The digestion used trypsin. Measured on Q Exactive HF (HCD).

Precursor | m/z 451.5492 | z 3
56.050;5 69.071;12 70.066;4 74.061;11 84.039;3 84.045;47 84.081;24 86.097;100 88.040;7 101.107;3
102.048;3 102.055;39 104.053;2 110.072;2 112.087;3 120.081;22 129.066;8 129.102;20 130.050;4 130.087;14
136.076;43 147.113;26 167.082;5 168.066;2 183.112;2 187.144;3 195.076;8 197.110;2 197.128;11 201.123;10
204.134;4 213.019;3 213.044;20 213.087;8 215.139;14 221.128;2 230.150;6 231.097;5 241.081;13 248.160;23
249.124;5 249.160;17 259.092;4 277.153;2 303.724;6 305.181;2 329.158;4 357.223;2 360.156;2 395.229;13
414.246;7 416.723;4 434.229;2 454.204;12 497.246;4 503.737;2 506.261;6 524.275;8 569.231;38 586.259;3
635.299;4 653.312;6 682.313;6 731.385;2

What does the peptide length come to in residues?
It has 11 residues.

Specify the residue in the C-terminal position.
Lysine (K).

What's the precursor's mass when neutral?
First m/z − 1.00728, then × 3: 1351.626 Da.

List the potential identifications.
* EEGRDIEEFTK | 99%

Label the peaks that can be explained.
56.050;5 [?] 69.071;12 [?] 70.066;4 [?] 74.061;11 [y1++] 84.039;3 [?] 84.045;47 [imm(E-H2O)] 84.081;24 [imm(K-NH3)] 86.097;100 [imm(L/I)] 88.040;7 [imm(D)] 101.107;3 [imm(K)]
102.048;3 [?] 102.055;39 [a1] 104.053;2 [?] 110.072;2 [?] 112.087;3 [imm(R-NH3)] 120.081;22 [imm(F)] 129.066;8 [?] 129.102;20 [y1-H2O] 130.050;4 [?] 130.087;14 [y1-NH3]
136.076;43 [?] 147.113;26 [y1] 167.082;5 [?] 168.066;2 [?] 183.112;2 [?] 187.144;3 [?] 195.076;8 [?] 197.110;2 [?] 197.128;11 [?] 201.123;10 [?]
204.134;4 [?] 213.019;3 [?] 213.044;20 [?] 213.087;8 [?] 215.139;14 [?] 221.128;2 [FT-CO internal] 230.150;6 [y2-H2O] 231.097;5 [a2] 241.081;13 [b2-H2O] 248.160;23 [y2]
249.124;5 [FT internal] 249.160;17 [?] 259.092;4 [b2] 277.153;2 [?] 303.724;6 [?] 305.181;2 [?] 329.158;4 [GRD internal] 357.223;2 [?] 360.156;2 [?] 395.229;13 [y3]
414.246;7 [?] 416.723;4 [?] 434.229;2 [?] 454.204;12 [b4-H2O] 497.246;4 [?] 503.737;2 [?] 506.261;6 [y4-H2O] 524.275;8 [y4] 569.231;38 [b5-H2O] 586.259;3 [?]
635.299;4 [y5-H2O] 653.312;6 [y5] 682.313;6 [b6-H2O] 731.385;2 [?]

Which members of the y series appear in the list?
y1, y2, y3, y4 and y5.